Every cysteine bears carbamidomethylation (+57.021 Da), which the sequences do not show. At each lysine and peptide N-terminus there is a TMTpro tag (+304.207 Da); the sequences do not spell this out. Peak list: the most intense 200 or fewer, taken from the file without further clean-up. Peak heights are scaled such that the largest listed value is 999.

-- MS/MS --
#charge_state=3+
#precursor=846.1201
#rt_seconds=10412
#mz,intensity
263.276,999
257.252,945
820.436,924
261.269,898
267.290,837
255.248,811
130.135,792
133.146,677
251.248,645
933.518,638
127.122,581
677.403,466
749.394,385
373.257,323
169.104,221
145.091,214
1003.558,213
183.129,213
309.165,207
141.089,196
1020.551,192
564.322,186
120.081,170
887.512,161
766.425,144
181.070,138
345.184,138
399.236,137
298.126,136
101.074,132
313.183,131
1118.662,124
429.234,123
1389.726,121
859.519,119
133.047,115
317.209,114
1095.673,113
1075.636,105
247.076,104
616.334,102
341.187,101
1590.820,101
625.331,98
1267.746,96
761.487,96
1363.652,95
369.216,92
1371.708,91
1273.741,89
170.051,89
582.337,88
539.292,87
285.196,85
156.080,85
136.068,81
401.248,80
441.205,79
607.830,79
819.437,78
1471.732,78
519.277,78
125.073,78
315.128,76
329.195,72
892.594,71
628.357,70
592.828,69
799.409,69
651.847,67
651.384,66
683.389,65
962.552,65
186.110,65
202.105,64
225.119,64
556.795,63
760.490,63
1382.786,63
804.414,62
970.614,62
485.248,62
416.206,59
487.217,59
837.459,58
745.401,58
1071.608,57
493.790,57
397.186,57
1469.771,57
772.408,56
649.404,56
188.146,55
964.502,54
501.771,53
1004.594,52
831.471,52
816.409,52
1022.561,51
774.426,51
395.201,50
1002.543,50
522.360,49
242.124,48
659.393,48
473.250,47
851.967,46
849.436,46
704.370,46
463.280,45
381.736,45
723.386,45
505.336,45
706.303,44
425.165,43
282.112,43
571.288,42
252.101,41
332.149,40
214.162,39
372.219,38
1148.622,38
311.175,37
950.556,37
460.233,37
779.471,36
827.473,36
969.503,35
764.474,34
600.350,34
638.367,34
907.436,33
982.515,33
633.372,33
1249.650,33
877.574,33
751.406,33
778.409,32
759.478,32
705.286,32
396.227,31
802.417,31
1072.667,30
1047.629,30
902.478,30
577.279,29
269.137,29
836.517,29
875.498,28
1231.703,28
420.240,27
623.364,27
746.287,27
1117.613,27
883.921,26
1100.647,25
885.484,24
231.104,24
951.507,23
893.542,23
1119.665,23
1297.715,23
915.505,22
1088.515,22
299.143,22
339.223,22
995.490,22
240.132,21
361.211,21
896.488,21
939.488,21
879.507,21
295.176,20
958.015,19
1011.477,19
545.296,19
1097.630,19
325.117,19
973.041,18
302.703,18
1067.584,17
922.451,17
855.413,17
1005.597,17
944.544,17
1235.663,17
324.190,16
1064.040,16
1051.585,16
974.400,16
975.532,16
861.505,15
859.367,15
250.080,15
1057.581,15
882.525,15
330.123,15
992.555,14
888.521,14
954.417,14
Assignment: SLEDALSQTASVTLQAITAQNA 60%; else other 40%
Precursor neutral mass: 2535.338 Da
Ion assignments:
127.122  reporter
130.135  reporter
133.146  reporter
315.128  y3-NH3
487.217  y5-NH3
505.336  b2
749.394  b4
802.417  b5-H2O
816.409  y8
820.436  b5
915.505  b6-H2O
933.518  b6
992.555  a7
1002.543  b7-H2O
1020.551  b7
1148.622  b8
1249.650  b9
1371.708  y14-NH3
1389.726  b11-H2O
1590.820  b13-NH3

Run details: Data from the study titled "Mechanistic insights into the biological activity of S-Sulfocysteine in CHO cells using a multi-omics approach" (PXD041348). Sample species: Cricetulus griseus. Experimental condition: run type: fraction series; strain: CHO-K1 GS; material: cells; extract: tryptic peptides, high pH reversed-phase fraction; fraction: fraction 3. Digested with trypsin. These spectra were measured on timsTOF Pro.